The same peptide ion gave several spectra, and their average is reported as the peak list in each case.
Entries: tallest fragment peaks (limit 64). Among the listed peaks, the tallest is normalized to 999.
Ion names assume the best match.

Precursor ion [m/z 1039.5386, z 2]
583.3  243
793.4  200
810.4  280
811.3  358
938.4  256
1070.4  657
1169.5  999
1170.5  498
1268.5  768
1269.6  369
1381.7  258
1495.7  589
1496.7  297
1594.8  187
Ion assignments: 811.3: y8; 1070.4: y10 +VC[+57.0215]; 1169.5: y11 +V; 1268.5: y12 +V; 1381.7: y13 +L; 1495.7: y14 +N; 1594.8: y15 +V; 583.3: b5; 810.4: b7 +NL; 793.4: b7-NH3; 1170.5: y11 isotope; 1269.6: y12 isotope; 1496.7: y14 isotope
Possible sequences:
* LQELVNLVVVC[+57.0215]GDHGNPSK (prob. 90%)
Monoisotopic mass: 2077.0626 Da | Share of listed intensity explained: 96% | Backbone bonds with an ion: 7 of 18 | Protein: Sucrose synthase 2 (SUS1, P49036)

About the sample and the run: Species of origin: Zea mays. The experiment used HCD for fragmentation. Expect fragment mass errors of up to 0.5 m/z.